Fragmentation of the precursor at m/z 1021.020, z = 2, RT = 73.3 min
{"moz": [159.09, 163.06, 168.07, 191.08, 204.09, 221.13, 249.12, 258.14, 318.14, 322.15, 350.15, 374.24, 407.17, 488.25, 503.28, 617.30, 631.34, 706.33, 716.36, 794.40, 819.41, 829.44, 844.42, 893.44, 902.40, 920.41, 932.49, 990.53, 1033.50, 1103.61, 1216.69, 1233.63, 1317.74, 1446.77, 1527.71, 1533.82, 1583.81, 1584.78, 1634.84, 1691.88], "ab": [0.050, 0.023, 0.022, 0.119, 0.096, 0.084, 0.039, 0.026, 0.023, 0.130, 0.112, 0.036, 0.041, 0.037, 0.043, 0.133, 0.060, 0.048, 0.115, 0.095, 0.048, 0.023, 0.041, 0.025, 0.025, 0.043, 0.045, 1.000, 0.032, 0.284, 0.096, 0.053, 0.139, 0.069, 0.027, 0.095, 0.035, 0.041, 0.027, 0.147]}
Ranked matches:
1. YWGTSETLLPVYQEVQK | secure, 99%
Theoretical neutral mass: 2040.0204 Da
Bond coverage: 12 of 16
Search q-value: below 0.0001
Precursor neutral mass: 2040.025 Da
Termini: one end was not made by the enzyme
Explained peaks:
y3: 374.24
y4: 503.28
y5: 631.34
y6: 794.40
y8: 990.53
y9: 1103.61
y10: 1216.69
y11: 1317.74
y12: 1446.77
y13: 1533.82
y14: 1634.84
y15: 1691.88
b2: 350.15
b3: 407.17
y2-NH3: 258.14
b8-H2O: 920.41
b9-H2O: 1033.50
a2: 322.15
internal PVYQ: 488.25
internal PVYQEV: 716.36
W immonium: 159.09

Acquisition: Species of origin: Sordaria macrospora. Conditions of this sample: strain: R19027 (wild type); genotype: wild type; genome: PRJNA391581; material: mycelium; time: 7 days; medium: BMM liquid medium; method: trypsin digestion, pH 8. The enzyme used for digestion was trypsin.